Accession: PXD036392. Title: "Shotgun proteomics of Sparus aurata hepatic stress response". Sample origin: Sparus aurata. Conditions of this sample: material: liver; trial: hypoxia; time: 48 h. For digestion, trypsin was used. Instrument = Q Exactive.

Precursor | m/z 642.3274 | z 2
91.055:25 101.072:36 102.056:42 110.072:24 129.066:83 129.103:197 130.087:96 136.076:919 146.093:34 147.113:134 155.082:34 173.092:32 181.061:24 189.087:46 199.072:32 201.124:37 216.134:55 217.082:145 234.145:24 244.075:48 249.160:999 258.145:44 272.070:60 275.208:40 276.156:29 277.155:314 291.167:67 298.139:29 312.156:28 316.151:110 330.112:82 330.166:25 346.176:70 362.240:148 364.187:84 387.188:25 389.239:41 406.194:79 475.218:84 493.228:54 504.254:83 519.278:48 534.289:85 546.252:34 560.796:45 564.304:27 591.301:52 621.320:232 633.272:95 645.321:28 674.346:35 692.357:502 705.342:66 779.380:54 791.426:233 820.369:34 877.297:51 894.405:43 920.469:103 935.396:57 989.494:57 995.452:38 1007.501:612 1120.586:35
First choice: YLSEVASGDSKK (0.99)
Modifications: none; Precursor mass error: -0.2 ppm; Bonds covered: 10 of 11; Protein: Tyrosine 3-monooxygenase/tryptophan 5-monooxygenase activation protein beta (YWHAB, A0A671UQC4); Organism: Sparus aurata; Precursor neutral mass: 1282.640 Da; Order not shown by the fragments: G8-D9
Interpreted peaks:
147.113	y1 +K
275.208	y2 +K
362.240	y3 +S
534.289	y5 +GD
621.320	y6 +S
692.357	y7 +A
791.426	y8 +V
920.469	y9 +E
1007.501	y10 +S
504.254	y10^2
1120.586	y11 +L
560.796	y11^2
277.155	b2 +YL
364.187	b3 +S
493.228	b4 +E
129.103	y1-H2O
130.087	y1-NH3
674.346	y7-H2O
989.494	y10-H2O
346.176	b3-H2O
475.218	b4-H2O
645.321	b6-H2O
249.160	a2
189.087	int(SE-CO)
199.072	int(SE-H2O)
201.124	int(LS)
216.134	int(SK)
217.082	int(SE)
258.145	int(VAS)
298.139	int(SEV-H2O)
312.156	int(LSE-H2O)
316.151	int(SEV)
330.166	int(LSE)
387.188	int(SEVA)
102.056	immonium E
136.076	immonium Y
Likely co-fragmented peptide: EAM[Oxidation]DDGEIDGSK (2+, m/z 641.76): y2 234.145, y3 291.167, y4 406.194, y5 519.278, y7 705.342, y8 820.369, y9 935.396